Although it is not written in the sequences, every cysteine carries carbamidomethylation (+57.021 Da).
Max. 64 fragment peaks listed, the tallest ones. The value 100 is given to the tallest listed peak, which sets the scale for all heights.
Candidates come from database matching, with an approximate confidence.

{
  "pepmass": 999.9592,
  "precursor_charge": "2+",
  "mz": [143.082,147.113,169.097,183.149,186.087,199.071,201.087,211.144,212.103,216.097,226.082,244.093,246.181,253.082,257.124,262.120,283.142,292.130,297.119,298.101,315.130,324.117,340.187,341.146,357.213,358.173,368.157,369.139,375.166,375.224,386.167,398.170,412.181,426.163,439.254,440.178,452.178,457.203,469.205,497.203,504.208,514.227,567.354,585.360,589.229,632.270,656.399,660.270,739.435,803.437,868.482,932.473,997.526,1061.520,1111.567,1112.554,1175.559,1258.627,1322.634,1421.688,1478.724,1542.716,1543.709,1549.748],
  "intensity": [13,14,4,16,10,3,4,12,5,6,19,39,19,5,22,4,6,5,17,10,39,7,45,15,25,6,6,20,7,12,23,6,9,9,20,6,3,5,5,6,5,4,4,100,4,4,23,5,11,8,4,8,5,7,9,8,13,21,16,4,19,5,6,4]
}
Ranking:
1) AANEAGYFNEEM(+15.99)APIEVK, very high
PTMs: oxidation on M12
Chemical formula: C87H131N21O31S
Precursor error: -0.1 ppm
Share of listed intensity explained: 85%
Cleavages seen: 15 of 17
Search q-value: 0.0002
Protein match: 3-ketoacyl-CoA thiolase, mitochondrial (Acaa2, Q8BWT1)
Organism: Mus musculus
Order not shown by the fragments: P14-I15
Annotation: b2 = 143.082; y1 = 147.113; internal-AP = 169.097; internal-PI-CO = 183.149; internal-AN = 186.087; internal-EA = 201.087; internal-PI = 211.144; internal-NE-CO = 216.097; internal-NE-H2O = 226.082; internal-NE = 244.093; y2 = 246.181; b3 = 257.124; internal-FN = 262.120; internal-AGY = 292.130; internal-ANE-H2O = 297.119; internal-ANE = 315.130; internal-PIE = 340.187; y3-H2O = 357.213; a4 = 358.173; b4-H2O = 368.157; b4-NH3 = 369.139; y3 = 375.224; b4 = 386.167; internal-PIEV = 439.254; b5-NH3 = 440.178; b5 = 457.203; b6-NH3 = 497.203; b6 = 514.227; y5-H2O = 567.354; y5 = 585.360; y6 = 656.399; y7-CH4SO = 739.435; y7 = 803.437; y8-CH4SO = 868.482; y8 = 932.473; y9-CH4SO = 997.526; y9 = 1061.520; y10-CH4SO = 1111.567; y10 = 1175.559; y11-CH4SO = 1258.627; y11 = 1322.634; y12-CH4SO = 1421.688; y13-CH4SO = 1478.724; y13 = 1542.716; y13 13C = 1543.709; y14-CH4SO = 1549.748

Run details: The biological material was derived from Mus musculus. Proteolysis: trypsin. Which instrument? Q Exactive. The software merged each recognised isotope cluster into one peak at charge 1.